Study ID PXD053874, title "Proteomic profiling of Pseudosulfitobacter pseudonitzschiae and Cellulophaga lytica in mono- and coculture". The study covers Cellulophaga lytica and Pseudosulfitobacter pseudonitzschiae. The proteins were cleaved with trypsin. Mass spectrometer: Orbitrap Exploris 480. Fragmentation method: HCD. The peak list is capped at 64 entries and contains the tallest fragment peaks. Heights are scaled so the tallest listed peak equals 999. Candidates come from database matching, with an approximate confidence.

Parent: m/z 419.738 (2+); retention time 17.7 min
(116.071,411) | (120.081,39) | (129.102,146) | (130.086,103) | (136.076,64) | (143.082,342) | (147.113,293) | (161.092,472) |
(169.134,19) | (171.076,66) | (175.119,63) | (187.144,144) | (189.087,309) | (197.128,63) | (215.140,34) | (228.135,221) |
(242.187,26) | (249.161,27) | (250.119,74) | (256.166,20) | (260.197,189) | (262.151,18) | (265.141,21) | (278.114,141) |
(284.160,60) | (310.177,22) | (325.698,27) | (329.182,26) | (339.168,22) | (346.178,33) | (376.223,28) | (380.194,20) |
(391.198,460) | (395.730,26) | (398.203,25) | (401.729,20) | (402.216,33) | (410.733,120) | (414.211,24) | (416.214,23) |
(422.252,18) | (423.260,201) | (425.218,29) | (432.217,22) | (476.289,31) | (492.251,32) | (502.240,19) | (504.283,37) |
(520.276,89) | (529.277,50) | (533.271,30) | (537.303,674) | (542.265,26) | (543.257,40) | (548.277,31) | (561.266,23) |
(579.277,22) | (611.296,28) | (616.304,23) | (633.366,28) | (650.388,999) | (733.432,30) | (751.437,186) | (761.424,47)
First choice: STINYIK
Estimated confidence: confident
PTMs: none
Cleavages seen: 6 of 6
Taxon: Cellulophaga lytica
Order not fixed by the main ion series: none
Peak annotations: y5 (650.388); y4 (537.303); a2 (161.092); int. INY (391.198); b2 (189.087); y1 (147.113); int. IN (228.135); y3 (423.260); y2 (260.197); y6 (751.437); y1-18 (129.102); int. TI-28 (187.144); int. NY (278.114); precursor-18(2+) (410.733); y1-17 (130.086); y4-17 (520.276); int. NY-28 (250.119); b2-18 (171.076); imm. Y (136.076); int. TI-18 (197.128); b3-18 (284.160); int. INYI (504.283); int. TI (215.140); y5-17 (633.366); y6(2+) (376.223); y5(2+) (325.698); int. TIN (329.182); y2-18 (242.187); b4-18 (398.203); b4 (416.214); b5-18 (561.266); b5 (579.277)